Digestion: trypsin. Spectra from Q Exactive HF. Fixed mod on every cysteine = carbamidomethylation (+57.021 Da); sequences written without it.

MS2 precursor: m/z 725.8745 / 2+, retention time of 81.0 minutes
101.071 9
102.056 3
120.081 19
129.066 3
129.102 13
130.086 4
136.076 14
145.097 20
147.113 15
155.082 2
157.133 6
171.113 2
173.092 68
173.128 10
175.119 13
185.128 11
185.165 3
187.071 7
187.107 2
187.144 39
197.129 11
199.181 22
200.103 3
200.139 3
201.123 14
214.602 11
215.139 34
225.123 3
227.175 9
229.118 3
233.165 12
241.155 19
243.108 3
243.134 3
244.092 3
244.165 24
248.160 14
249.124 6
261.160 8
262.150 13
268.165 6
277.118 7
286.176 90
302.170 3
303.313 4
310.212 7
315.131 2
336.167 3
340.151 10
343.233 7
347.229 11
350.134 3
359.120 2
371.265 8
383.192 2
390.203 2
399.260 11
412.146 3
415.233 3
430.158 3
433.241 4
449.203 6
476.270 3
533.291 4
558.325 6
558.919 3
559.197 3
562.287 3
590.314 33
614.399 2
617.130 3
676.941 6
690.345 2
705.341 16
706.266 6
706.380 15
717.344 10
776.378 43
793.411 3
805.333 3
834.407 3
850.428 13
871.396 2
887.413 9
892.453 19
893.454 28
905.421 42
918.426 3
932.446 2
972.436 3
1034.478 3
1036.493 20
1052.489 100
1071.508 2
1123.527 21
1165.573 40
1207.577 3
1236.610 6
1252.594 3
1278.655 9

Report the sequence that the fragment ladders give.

At charge 2+, a precursor m/z of 725.8745 gives a neutral mass of 1449.734 Da.

y fragments, read from the C-terminus, starting with one water and one proton (19.018):
y1 147.113: +128.095 = K
y2 248.160: +101.047 = T
y3 347.229: +99.069 = V
y4 476.270: +129.041 = E
y5 533.291: +57.021 = G
y6 590.314: +57.023 = G
y7 705.341: +115.027 = D
y8 776.378: +71.037 = A
y9 905.421: +129.043 = E
y10 1052.489: +147.068 = F
y11 1165.573: +113.084 = L/I
y12 1278.655: +113.082 = L/I
From the last y ion to the whole peptide (MH+): 172.09 = tentatively A + T, order unknown

b ions, from the N-terminus, starting at a proton (1.007):
b2 173.092: +172.085 = tentatively A + T, order unknown
b3 286.176: +113.084 = L/I
b4 399.260: +113.084 = L/I

Result: {172.085}LLFEADGGEVTK, incomplete where a mass is shown. L = Leu or Ile.

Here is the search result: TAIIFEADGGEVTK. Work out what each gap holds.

172.085: TA, 172.085 by calculation
The whole peptide comes to 1449.735 Da, against 1449.734 measured.

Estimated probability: 99%
Annotation: 1052.489 y(10), 286.176 b(3), 173.092 b(2), 776.378 y(8), 905.421 y(9), 1165.573 y(11), 590.314 y(6), 199.181 internal II-CO, 145.097 a(2), 120.081 immonium F, 705.341 y(7), 147.113 y(1), 201.123 internal VT, 248.160 y(2), 129.102 y(1)-H2O, 233.165 internal IF-CO, 185.128 internal AI, 347.229 y(3), 399.260 b(4), 173.128 internal VT-CO, 1278.655 y(12), 227.175 internal II, 887.413 y(9)-H2O, 371.265 a(4), 261.160 internal IF, 277.118 internal FE, 187.071 internal AD, 268.165 b(3)-H2O, 157.133 internal AI-CO, 249.124 internal FE-CO, 533.291 y(5), 130.086 y(1)-NH3, 476.270 y(4), 102.056 immonium E, 244.092 internal ADG, 1034.478 y(10)-H2O, 229.118 internal EV, 155.082 b(2)-H2O, 390.203 internal IFE, 359.120 internal DGGE